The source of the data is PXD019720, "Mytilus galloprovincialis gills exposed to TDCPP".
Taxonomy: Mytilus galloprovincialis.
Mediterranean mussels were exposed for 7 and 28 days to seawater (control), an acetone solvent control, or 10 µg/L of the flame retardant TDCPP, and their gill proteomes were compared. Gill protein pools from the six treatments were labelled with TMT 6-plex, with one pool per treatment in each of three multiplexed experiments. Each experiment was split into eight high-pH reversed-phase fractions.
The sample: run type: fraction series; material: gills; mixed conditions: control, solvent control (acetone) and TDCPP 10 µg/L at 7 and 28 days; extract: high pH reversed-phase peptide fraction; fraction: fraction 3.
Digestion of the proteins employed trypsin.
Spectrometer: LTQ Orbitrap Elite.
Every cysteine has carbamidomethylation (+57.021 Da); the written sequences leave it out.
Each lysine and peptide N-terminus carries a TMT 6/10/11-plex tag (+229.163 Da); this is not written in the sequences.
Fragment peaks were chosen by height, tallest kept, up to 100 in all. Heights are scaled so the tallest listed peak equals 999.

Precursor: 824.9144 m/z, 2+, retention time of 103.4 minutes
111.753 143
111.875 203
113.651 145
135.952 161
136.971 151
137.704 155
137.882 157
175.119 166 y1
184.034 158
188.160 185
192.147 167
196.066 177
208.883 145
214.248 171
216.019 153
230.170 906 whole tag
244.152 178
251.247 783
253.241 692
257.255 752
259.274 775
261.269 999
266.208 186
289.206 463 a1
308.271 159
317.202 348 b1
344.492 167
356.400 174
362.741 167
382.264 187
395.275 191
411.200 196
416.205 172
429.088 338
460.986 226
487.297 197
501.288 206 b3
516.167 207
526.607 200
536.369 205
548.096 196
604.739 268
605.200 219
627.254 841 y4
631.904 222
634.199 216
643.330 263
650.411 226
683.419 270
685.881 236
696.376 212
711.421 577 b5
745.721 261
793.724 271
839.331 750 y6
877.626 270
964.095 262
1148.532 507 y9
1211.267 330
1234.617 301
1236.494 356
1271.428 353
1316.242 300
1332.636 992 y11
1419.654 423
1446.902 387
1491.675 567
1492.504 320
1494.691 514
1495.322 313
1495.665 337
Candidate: SPSPLVPDCEYR
How sure: 98%
Chemical formula: C69[13C]4H114N17[15N]O23S
Precursor mass error: +0.8 ppm
Intensity explained: 25%
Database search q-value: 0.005
Protein match: tRNA (Cytosine34-C5)-methyltransferase (MGAL_10B085052, A0A8B6GT63)
Organism: Mytilus galloprovincialis
Order not shown by the fragments: P2-S3, P4-L5, P7-D8, C9-Y11